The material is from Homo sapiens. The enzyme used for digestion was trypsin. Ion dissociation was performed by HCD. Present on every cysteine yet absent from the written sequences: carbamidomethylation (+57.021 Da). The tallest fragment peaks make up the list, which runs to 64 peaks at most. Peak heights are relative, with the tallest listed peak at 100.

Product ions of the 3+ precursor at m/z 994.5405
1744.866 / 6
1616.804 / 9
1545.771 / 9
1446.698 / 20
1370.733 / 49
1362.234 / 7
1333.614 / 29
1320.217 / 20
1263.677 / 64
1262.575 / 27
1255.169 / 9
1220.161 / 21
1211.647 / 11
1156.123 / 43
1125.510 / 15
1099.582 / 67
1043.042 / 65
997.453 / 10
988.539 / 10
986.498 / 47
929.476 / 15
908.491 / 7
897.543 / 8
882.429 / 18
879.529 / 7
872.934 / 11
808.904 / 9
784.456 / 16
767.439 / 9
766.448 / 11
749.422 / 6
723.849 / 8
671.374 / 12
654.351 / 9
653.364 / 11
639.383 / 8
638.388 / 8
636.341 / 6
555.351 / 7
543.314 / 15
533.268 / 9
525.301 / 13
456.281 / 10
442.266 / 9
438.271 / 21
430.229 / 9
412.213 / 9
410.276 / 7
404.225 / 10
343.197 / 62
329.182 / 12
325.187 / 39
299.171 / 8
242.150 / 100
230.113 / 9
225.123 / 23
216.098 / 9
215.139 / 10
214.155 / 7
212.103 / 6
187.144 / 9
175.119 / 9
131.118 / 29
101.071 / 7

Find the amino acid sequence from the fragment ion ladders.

The 3+ precursor ion, m/z 994.5405, has neutral mass 2980.600 Da.

y series | from C-terminus | start H2O + H+ (19.018):
y1 175.119: +156.101 = R
y3 404.225: +229.106 = a gap that may be Q + T (this step gives no order)
y4 533.268: +129.043 = E
y? 882.429: +349.161 = a gap that may be W + Y (this step gives no order)
y? 997.453: +115.024 = D
y? 1125.510: +128.057 = Q
y? 1262.575: +137.065 = H
y? 1333.614: +71.039 = A
y? 1446.698: +113.084 = L/I
y? 1545.771: +99.073 = V
y? 1616.804: +71.033 = A
y? 1744.866: +128.062 = Q
Last y -> MH+ (whole peptide): 1236.74 = an open gap

The b series goes from the N-terminus, and its starting value is a proton (1.007):
b2 242.150: +241.143 = a gap that may be L/I + Q (this step gives no order)
b3 343.197: +101.047 = T
b4 456.281: +113.084 = L/I
b5 543.314: +87.033 = S
b6 671.374: +128.060 = Q
b7 784.456: +113.082 = L/I
b8 897.543: +113.087 = L/I

Between the cleavages of b 897.543 and y 1744.866, by the precursor mass: 340.21 = an open gap

What the steps support is <gap 241.143>TLSQLL<gap 340.21>QAVLAHQD<gap 349.161>E<gap 229.106>R; they leave the rest open. Leu and Ile weigh the same, so both are written L.

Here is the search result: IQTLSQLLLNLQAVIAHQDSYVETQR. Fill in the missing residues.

241.143 Da is IQ, whose residues add up to 241.143.
340.21 Da is LNL, whose residues add up to 340.211.
349.161 Da is SYV, whose residues add up to 349.164.
229.106 Da is TQ, whose residues add up to 229.106.
Calculated mass 2980.598 Da; observed 2980.600 Da.

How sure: 99%
Interpreted peaks: 175.119 y1; 404.225 y3; 533.268 y4; 882.429 y7; 997.453 y8; 1125.510 y9; 1262.575 y10; 1333.614 y11; 1446.698 y12; 723.849 y12(2+); 1545.771 y13; 1616.804 y14; 808.904 y14(2+); 1744.866 y15; 872.934 y15(2+); 929.476 y16(2+); 986.498 y17(2+); 1043.042 y18(2+); 1099.582 y19(2+); 1156.123 y20(2+); 1220.161 y21(2+); 1263.677 y22(2+); 1320.217 y23(2+); 1370.733 y24(2+); 242.150 b2; 343.197 b3; 456.281 b4; 543.314 b5; 671.374 b6; 784.456 b7; 897.543 b8; 1211.647 y21-17(2+); 1362.234 y24-17(2+); 225.123 b2-17; 325.187 b3-18; 438.271 b4-18; 525.301 b5-18; 653.364 b6-18; 654.351 b6-17; 766.448 b7-18; 879.529 b8-18; 214.155 a2; 988.539 parent-18(3+); 187.144 int TL-28; 212.103 int QT-18; 215.139 int TL; 216.098 int SQ; 230.113 int QT; 299.171 int QAV; 329.182 int LSQ; 430.229 int QTLS; 442.266 int LSQL; 101.071 immonium Q